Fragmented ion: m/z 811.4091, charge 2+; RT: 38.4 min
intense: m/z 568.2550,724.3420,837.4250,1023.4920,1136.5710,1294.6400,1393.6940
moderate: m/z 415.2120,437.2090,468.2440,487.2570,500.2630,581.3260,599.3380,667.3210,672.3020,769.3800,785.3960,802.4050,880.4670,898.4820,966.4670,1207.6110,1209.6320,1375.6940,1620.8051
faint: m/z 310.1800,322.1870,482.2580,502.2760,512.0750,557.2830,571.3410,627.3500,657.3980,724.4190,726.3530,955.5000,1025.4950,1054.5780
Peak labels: y2 322.1870, y3 437.2090, y4 568.2550, y5 667.3210, y6 724.3420, y7 837.4250, y8 966.4670, y9 1023.4920, y10 1136.5710, y11 1207.6110, y12 1294.6400, y13 1393.6940, b4 415.2120, b6 599.3380, b8 785.3960, b9 898.4820, b10 955.5000, b11 1054.5780, y13-H2O 1375.6940, b3-H2O 310.1800, b5-H2O 468.2440, b6-H2O 581.3260, b9-H2O 880.4670, a6 571.3410, precursor-H2O^2+ 802.4050
Likeliest peptide: EVVSALGELGVMDFR
How sure: confident, 99%
PTMs: none
Molecular formula: C71H116N18O23S
Precursor error: -8.9 ppm
Share of listed intensity explained: 84%
Backbone bonds with an ion: 12 of 14
Protein: V-type proton ATPase subunit a (PDIGIT_LOCUS3810, A0A9W4U7K6)
Protein positions: 28-42
Protein's organism: Periconia digitata
Measured neutral mass: 1620.804 Da

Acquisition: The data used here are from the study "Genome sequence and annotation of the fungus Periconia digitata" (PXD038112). Sample origin: Periconia digitata. Conditions of this sample: strain: Y3 (CNCM I-4278); material: mycelium. Cleaved with trypsin. The data come from timsTOF Pro.